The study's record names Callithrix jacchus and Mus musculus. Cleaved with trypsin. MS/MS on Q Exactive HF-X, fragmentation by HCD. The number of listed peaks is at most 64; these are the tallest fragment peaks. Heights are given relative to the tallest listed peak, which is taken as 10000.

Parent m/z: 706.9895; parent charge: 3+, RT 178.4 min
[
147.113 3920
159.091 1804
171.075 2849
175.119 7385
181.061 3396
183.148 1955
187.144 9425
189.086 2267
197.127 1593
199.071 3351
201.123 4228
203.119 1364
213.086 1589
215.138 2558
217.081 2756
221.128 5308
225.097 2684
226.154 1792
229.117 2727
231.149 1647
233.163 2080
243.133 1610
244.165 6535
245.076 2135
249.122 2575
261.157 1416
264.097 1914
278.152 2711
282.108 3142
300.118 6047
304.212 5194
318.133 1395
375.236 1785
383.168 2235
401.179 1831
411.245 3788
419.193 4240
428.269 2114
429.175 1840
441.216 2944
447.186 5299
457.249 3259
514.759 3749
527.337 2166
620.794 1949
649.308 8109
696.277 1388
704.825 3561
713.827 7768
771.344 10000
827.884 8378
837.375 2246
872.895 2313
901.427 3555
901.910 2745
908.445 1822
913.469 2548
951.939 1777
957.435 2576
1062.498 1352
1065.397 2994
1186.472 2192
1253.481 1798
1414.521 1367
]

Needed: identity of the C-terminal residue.
Residue: arginine (R).

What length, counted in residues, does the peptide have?
The peptide has 18 residues.

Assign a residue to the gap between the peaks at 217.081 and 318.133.
Subtraction gives 101.052, which matches the residue mass of threonine (T) (101.048).

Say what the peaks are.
{"y1": 175.119, "y3": 428.269, "y4": 527.337, "y7": 913.469, "y7^2": 457.249, "y8^2": 514.759, "y10^2": 620.794, "y11^2": 649.308, "y12^2": 713.827, "y13^2": 771.344, "y14^2": 827.884, "y15^2": 901.427, "y16^2": 951.939, "b2": 217.081, "b3": 318.133, "y3-NH3": 411.245, "y12-H2O^2": 704.825, "b2-H2O": 199.071, "b3-H2O": 300.118, "b4-H2O": 447.186, "a2": 189.086, "internal VP": 197.127, "internal LD-CO": 201.123, "internal PD": 213.086, "internal TF-CO": 221.128, "internal LD": 229.117, "internal FL-CO": 233.163, "internal DE": 245.076, "internal TF": 249.122, "internal FL": 261.157}

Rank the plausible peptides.
1) ESTFLDEGPDDEQEVPRR [99%]